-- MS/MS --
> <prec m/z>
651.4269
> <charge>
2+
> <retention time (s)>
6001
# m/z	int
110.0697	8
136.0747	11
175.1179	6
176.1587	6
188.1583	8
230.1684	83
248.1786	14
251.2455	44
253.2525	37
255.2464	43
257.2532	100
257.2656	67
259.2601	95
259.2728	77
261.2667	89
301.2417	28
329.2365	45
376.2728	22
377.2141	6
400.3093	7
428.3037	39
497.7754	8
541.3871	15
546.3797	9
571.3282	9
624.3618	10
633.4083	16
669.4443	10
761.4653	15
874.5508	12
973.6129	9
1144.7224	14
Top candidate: (+229.16)-VVIQSGIK(+229.16) (confidence 0.99)
Formula: C54[13C]8H110N12[15N]2O15
Precursor error: -7.0 ppm
Explained intensity: 32%
Bond coverage: 6 of 7
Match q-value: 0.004
Taxon: Mytilus galloprovincialis
Neutral mass: 1300.839 Da
What each peak is: 230.1684 -> intact tag | 301.2417 -> a1 | 329.2365 -> b1 | 376.2728 -> y1 | 400.3093 -> a2 | 428.3037 -> b2 | 541.3871 -> b3 | 546.3797 -> y3 | 633.4083 -> y4 | 669.4443 -> b4 | 761.4653 -> y5 | 874.5508 -> y6 | 973.6129 -> y7

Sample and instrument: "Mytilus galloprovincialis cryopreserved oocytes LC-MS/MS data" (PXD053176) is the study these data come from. In terms of species, the sample is from Mytilus galloprovincialis. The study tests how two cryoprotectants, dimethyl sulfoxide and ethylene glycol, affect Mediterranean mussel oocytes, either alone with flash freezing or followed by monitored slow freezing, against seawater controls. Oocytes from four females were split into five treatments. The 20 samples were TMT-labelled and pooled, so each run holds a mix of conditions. The sample: material: oocytes; multiplexed conditions: seawater control, DMSO 1.5 M, ethylene glycol 1.5 M, each cryoprotectant with flash freezing or monitored slow freezing; fraction: 7. Enzymatic digestion was performed using trypsin. MS/MS acquired on LTQ Orbitrap Elite.